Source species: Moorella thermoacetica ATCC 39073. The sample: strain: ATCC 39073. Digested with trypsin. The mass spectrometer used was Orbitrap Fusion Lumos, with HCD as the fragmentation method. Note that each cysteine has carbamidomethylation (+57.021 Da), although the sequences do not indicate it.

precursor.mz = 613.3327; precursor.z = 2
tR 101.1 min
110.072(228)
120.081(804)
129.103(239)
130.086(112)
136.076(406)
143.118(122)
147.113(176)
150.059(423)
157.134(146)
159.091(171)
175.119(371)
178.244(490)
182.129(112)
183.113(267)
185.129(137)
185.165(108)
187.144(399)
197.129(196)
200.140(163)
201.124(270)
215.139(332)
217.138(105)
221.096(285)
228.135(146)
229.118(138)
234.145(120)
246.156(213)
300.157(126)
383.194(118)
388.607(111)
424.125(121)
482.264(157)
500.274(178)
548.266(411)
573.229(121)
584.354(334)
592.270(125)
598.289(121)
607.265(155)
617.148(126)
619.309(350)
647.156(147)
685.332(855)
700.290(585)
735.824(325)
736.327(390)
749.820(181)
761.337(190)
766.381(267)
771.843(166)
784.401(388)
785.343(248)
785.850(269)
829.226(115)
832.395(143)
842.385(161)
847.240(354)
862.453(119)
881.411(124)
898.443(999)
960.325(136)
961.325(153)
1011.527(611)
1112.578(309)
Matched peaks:
175.119 → y1
685.332 → y5
784.401 → y6
898.443 → y7
1011.527 → y8
1112.578 → y9
215.139 → b2
881.411 → y7-NH3
197.129 → b2-H2O
187.144 → a2
120.081 → F immonium
Top candidate: ITINVSEFFR - 99%
Elemental formula: C57H88N14O16; Calculated mass: 1224.6503 Da; Precursor error: +0.5 ppm; Explained intensity: 33%; Bond coverage: 6 of 9; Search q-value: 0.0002; Precursor neutral mass: 1224.651 Da; Order not shown by the fragments: S6-F9